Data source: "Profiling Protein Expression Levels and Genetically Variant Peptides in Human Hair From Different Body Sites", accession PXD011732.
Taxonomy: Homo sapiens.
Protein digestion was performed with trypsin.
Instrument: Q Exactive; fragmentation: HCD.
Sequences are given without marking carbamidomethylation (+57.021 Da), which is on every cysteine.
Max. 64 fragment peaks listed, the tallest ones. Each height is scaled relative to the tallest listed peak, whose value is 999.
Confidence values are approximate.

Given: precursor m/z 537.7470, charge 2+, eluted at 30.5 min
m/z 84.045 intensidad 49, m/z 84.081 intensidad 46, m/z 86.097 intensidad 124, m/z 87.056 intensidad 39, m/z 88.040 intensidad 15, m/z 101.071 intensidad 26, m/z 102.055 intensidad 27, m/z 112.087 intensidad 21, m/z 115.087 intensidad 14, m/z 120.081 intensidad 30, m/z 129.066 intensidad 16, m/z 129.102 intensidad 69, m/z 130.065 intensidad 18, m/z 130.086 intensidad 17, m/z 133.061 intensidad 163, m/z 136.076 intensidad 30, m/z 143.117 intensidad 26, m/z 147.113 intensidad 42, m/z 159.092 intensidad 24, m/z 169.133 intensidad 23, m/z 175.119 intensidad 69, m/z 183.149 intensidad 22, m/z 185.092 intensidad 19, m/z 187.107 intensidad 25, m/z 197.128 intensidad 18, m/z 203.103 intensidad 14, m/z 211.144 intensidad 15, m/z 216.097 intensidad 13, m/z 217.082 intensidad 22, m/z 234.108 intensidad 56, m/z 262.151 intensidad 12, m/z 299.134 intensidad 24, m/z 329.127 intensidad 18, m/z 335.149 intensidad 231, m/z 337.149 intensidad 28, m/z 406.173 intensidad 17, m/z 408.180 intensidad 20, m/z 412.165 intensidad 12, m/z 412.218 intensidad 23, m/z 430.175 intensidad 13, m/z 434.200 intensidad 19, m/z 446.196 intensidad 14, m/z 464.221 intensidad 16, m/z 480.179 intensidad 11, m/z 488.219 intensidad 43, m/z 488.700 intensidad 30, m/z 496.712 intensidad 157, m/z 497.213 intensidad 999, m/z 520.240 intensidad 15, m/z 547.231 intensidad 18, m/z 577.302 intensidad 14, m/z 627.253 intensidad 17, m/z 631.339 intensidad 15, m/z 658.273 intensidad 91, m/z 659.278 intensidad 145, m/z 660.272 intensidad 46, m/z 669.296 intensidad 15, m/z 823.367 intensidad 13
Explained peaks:
mz,ion
86.097,L/I immonium
87.056,N immonium
133.061,y1
183.149,a2
211.144,b2
216.097,y2-H2O
217.082,y2-NH3
234.108,y2
412.218,b4
669.296,b6
823.367,b8-H2O
First choice: LPSNPCATTN, very likely
Calculated mass: 1073.4812 Da | Matched intensity: 16% | Bond coverage: 5 of 9 | Neutral mass: 1073.479 Da | Residues whose order the peaks leave open: L1-P2, S3-N4, P5-C6, A7-T8